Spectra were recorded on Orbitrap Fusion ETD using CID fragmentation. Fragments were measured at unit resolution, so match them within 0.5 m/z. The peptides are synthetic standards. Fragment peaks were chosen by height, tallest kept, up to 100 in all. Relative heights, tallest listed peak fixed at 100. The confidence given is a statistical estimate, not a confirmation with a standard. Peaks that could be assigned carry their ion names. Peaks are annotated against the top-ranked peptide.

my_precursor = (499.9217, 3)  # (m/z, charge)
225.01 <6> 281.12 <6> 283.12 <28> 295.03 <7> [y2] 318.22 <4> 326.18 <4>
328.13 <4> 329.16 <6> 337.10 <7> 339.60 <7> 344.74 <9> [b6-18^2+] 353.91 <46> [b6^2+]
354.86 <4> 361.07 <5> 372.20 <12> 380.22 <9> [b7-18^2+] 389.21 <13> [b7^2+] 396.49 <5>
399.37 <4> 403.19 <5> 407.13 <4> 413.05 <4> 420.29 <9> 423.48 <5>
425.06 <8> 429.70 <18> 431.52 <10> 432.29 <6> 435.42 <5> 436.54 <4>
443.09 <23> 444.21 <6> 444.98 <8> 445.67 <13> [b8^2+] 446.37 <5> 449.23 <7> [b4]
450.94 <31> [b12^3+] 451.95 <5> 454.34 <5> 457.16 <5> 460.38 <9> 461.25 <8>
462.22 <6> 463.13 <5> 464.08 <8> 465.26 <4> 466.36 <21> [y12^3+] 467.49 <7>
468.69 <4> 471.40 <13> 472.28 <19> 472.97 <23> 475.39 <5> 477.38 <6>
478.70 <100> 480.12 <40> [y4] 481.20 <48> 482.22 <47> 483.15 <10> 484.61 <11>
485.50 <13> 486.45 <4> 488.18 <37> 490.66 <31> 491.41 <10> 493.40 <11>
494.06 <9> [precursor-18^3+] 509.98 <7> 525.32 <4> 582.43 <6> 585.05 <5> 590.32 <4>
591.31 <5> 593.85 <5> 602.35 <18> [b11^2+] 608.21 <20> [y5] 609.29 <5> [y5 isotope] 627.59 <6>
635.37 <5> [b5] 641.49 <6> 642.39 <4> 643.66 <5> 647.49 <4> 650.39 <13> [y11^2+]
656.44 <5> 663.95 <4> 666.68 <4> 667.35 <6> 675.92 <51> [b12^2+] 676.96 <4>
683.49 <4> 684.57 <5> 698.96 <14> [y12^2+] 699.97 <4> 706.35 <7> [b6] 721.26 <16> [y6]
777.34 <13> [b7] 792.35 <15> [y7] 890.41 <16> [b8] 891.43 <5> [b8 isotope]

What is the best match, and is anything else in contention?
TPLHWAAIKGQM(+15.99)E
Confidence in the match: confident, 99%
Alternatives: none in contention